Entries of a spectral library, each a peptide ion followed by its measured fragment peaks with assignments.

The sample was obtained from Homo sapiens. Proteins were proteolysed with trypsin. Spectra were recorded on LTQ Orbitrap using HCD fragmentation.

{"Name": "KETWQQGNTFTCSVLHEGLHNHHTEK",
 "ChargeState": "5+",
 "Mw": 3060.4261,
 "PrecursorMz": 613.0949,
 "mz": [120.081,129.066,129.102,130.065,130.085,147.113,159.092,170.061,172.072,176.108,177.069,221.129,240.099,240.135,249.125,258.146,259.144,282.183,288.135,323.172,337.169,357.069,359.194,377.204,395.265,514.263,527.254,528.255,536.768,537.260,545.274,546.611,562.302,580.949,601.291,651.320,652.312,656.307,661.306,663.653,669.821,673.332,691.341,719.370,726.365,729.674,765.364,775.894,785.367,801.387,819.415,832.456,858.408,862.409,870.920,902.421,912.441,912.932,921.443,945.549,972.456,994.980,995.475,1072.522],
 "i": [100,21,48,44,11,19,32,11,13,13,12,70,18,19,24,18,17,10,11,12,13,13,16,18,13,22,11,11,11,11,33,11,25,20,15,14,11,11,10,14,44,33,15,31,43,12,13,17,12,11,41,31,11,14,46,11,17,22,93,21,10,18,27,16],
 "ann": ["immonium F","","y1-H2O","y2-NH3 2+","y1-NH3","y1","immonium W","","internal-GN","","","","","b2-H2O","y4-NH3 2+","b2","","","internal-TW","","b5 2+","","b3","y3","","y4","b4-H2O","b4-NH3","y9 2+","b9 2+","b4","y14 3+","","y15 3+","y10 2+","y5","b11-H2O 2+","b5-NH3","b11 2+","y17 3+","y11 2+","b5","","","y12 2+","","y6","y13 2+","","b6","y14 2+","","b7","b15 2+","y15 2+","y7","y16-H2O 2+","y16-NH3 2+","y16 2+","","b8","y17 2+","b17 2+","y9"]}
P(correct): 0.99